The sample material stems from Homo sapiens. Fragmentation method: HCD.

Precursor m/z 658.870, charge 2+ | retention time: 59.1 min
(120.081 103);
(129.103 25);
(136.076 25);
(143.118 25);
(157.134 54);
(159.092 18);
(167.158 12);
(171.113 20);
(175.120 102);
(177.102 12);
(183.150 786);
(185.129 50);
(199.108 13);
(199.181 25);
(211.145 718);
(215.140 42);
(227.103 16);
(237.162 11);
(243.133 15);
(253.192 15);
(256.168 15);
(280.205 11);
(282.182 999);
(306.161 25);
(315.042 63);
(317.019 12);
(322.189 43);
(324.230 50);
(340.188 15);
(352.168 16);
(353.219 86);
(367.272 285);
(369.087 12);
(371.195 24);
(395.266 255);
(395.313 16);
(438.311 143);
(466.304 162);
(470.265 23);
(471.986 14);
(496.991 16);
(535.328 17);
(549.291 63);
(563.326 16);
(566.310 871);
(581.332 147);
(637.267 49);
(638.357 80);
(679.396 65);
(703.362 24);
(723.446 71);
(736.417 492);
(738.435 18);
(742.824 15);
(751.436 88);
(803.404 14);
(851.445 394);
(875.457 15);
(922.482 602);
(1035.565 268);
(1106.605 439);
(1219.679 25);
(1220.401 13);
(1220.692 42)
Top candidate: PLALADGIPFFR (0.90)
Modified residues: none
Intensity explained: 90%
Source protein: tRNA 2'-phosphotransferase 1 (TRPT1, Q86TN4)
Organism: Homo sapiens
Annotation: 120.081 = Imm-F, 143.118 = internal GI-CO, 157.134 = internal LA-CO, 171.113 = internal GI, 175.120 = y1, 183.150 = a2, 185.129 = internal LA, 211.145 = b2, 256.168 = internal ALA, 282.182 = b3, 322.189 = y2, 367.272 = a4, 371.195 = internal ALAD, 395.266 = b4, 438.311 = a5, 466.304 = b5, 563.326 = b6-H2O, 566.310 = y4, 581.332 = b6, 638.357 = b7, 679.396 = y5, 723.446 = a8, 736.417 = y6, 751.436 = b8, 851.445 = y7, 922.482 = y8, 1035.565 = y9, 1106.605 = y10, 1219.679 = y11